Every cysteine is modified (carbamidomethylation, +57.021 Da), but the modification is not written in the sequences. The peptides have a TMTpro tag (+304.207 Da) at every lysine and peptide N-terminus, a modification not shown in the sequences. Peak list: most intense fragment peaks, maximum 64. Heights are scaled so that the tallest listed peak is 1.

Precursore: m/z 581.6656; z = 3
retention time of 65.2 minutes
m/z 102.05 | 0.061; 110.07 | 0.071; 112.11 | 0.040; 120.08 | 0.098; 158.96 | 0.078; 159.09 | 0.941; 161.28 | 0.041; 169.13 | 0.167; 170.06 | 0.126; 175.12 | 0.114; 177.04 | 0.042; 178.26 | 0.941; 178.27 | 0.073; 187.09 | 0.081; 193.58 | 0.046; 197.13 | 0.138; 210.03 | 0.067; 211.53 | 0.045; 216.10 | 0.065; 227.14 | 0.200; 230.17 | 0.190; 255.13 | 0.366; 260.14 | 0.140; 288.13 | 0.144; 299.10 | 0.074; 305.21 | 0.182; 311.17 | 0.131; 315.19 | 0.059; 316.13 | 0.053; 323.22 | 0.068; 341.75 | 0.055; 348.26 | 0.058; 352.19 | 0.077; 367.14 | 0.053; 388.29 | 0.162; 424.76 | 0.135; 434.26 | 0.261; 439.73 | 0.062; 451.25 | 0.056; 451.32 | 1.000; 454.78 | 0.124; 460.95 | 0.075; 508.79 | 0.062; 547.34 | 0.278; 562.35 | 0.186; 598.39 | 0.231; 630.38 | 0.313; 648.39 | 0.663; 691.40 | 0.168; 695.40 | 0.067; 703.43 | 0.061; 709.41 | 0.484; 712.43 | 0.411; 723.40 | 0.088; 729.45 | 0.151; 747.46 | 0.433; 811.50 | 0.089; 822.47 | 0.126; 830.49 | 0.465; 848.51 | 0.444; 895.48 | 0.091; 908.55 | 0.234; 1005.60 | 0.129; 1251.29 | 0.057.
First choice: ELTVTWEEK
Match confidence: 99%
Modifications: only the fixed ones | Chemical formula: C67[13C]14H129N13[15N]4O24 | Calculated mass: 1741.9747 Da | Cleavages seen: 7 of 8 | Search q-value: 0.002 | Taxon: Mus musculus | Precursor neutral mass: 1741.975 Da
Fragment annotation:
102.05: imm. E
159.09: imm. W
260.14: int TW-CO
288.13: int TW
305.21: cleaved tag
316.13: int WE
434.26: b1
439.73: y4-NH3++
451.32: y1
547.34: b2
562.35: y2-H2O
630.38: b3-H2O
648.39: b3
691.40: y3-H2O
709.41: y3
729.45: b4-H2O
747.46: b4
830.49: b5-H2O
848.51: b5
895.48: y4

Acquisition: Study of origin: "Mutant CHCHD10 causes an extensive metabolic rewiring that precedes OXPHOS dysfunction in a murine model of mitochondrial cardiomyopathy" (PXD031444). organism=Mus musculus. Sample conditions: material: heart. The proteins had been digested by trypsin. Data were collected with HCD fragmentation on Orbitrap Fusion Lumos.